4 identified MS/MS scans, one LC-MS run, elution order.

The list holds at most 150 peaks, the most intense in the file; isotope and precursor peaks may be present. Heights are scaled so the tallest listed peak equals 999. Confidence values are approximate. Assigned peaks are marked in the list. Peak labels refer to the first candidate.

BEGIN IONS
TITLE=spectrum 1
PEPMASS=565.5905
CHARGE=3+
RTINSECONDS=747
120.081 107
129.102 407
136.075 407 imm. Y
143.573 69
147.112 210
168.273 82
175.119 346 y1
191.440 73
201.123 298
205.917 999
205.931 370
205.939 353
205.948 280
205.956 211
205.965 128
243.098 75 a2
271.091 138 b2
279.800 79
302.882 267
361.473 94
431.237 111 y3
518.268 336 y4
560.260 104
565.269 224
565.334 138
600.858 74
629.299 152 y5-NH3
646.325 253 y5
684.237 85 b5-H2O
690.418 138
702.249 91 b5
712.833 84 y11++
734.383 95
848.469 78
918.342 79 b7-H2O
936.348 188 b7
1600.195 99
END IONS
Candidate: (+26.02)-EDC(+57.02)DRYALQSQQR - 0.85
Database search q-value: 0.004 | Protein's organism: Mus musculus | Measured neutral mass: 1693.750 Da

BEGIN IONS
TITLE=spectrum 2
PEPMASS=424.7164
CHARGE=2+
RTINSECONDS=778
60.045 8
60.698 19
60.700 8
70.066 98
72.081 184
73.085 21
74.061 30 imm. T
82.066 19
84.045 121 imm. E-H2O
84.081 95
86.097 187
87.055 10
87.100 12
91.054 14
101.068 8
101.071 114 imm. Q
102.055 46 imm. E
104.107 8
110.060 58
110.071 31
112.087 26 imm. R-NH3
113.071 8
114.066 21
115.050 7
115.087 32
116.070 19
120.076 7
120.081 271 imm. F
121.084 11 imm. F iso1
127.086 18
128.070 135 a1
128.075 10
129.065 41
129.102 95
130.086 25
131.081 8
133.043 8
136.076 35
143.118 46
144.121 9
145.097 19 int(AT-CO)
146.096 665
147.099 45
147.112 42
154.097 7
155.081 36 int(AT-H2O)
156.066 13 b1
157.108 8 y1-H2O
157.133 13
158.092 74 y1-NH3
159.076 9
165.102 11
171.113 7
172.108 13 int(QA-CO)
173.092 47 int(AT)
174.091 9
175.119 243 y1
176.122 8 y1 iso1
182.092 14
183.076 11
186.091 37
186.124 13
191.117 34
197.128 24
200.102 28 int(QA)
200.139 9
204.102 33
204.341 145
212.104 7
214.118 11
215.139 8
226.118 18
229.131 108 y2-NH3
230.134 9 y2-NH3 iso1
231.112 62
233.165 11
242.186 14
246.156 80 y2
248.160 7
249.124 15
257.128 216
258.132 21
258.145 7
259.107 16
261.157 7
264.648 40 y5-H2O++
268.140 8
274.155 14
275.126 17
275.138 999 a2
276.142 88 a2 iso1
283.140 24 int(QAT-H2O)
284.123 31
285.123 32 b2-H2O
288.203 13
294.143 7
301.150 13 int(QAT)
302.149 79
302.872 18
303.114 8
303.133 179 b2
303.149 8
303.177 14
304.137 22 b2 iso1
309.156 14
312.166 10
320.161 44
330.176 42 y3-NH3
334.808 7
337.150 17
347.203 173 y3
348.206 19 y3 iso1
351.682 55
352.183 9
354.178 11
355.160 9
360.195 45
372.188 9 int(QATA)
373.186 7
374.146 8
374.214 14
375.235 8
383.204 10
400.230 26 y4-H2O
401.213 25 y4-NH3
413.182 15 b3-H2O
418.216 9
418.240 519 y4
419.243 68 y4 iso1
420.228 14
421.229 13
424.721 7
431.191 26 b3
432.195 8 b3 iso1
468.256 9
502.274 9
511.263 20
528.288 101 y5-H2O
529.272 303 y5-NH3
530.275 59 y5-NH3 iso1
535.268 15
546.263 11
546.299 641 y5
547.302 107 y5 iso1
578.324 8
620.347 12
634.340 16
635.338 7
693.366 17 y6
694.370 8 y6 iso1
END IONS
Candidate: (+26.02)-EFQATAR - 0.90
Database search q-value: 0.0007 | Protein's organism: Mus musculus | Measured neutral mass: 847.418 Da

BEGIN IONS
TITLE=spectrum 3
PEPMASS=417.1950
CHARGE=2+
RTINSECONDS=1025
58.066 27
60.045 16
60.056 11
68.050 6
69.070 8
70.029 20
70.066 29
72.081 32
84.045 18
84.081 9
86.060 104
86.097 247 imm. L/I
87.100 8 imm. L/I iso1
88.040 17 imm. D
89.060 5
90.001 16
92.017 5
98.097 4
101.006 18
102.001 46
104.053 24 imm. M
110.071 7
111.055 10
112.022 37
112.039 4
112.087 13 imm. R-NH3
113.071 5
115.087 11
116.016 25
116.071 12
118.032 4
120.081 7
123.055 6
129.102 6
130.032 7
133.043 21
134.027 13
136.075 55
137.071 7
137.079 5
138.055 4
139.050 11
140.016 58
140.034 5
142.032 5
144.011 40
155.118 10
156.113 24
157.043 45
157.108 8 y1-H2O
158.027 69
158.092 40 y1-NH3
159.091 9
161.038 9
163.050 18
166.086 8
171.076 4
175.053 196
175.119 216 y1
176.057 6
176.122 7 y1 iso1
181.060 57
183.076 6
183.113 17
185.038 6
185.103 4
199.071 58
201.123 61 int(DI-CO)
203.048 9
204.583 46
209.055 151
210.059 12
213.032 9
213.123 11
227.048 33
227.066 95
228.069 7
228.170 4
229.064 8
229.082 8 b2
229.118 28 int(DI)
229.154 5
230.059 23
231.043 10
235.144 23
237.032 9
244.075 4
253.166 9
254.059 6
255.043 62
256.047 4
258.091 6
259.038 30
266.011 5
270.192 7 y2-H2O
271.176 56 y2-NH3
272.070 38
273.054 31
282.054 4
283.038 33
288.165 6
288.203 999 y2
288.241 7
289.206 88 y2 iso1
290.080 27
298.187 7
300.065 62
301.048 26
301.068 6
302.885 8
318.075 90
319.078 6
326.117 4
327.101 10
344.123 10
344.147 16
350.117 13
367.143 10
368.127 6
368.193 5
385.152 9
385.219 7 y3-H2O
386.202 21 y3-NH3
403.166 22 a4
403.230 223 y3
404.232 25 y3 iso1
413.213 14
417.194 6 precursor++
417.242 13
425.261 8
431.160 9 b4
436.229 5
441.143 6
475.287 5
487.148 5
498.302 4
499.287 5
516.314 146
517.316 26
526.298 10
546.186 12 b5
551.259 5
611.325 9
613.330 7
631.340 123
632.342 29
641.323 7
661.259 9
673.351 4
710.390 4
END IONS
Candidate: (+42.01)-DAMADIR - 0.85
Chemical formula: C33H56N10O13S | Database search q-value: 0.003 | Protein's organism: Mus musculus | Measured neutral mass: 832.375 Da

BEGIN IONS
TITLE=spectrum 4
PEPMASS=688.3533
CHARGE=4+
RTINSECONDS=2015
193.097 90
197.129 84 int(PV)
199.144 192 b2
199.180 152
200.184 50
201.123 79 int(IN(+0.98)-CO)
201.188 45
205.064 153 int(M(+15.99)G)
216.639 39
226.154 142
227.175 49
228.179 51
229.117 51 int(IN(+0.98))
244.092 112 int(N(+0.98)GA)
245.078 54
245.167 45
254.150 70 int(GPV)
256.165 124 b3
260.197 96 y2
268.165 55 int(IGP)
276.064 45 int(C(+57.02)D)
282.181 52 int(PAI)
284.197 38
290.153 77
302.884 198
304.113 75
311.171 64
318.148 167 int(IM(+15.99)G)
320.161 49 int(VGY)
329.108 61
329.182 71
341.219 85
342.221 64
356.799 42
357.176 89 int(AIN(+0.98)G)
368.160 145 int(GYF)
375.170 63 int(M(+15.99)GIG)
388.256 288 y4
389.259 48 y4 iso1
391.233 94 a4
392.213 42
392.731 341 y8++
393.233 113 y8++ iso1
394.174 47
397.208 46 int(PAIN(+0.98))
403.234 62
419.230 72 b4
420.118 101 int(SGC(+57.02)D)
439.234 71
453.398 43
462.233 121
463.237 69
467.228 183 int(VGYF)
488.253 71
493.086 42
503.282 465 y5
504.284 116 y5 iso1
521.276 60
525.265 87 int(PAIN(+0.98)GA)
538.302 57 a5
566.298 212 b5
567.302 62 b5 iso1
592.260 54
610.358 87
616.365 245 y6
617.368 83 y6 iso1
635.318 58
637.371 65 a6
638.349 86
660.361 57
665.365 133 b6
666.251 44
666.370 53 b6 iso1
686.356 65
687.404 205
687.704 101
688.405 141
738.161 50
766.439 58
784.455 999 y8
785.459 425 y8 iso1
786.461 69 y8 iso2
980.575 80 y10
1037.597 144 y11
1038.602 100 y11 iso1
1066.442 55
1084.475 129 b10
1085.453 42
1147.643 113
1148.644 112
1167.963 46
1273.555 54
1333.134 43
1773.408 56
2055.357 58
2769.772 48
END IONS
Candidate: VVGYFVSGC(+57.02)DPTIM(+15.99)GIGPVPAIN(+0.98)GALK isolated at M+1 - 0.90
Chemical formula: C124H197N29O37S2 | Protein's organism: Mus musculus | Measured neutral mass: 2749.384 Da (M+1 peak)

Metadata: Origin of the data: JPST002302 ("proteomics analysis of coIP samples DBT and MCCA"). Species of origin: Mus musculus. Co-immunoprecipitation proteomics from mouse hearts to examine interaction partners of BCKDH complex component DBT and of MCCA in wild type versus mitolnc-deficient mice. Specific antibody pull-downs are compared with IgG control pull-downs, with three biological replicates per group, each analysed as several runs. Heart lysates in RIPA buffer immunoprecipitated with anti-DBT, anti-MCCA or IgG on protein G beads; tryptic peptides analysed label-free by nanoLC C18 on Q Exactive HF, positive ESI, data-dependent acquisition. Sample conditions: genotype: wild type; treatment: IgG control pull-down. The proteins underwent trypsin digestion. Fragmentation technique: HCD.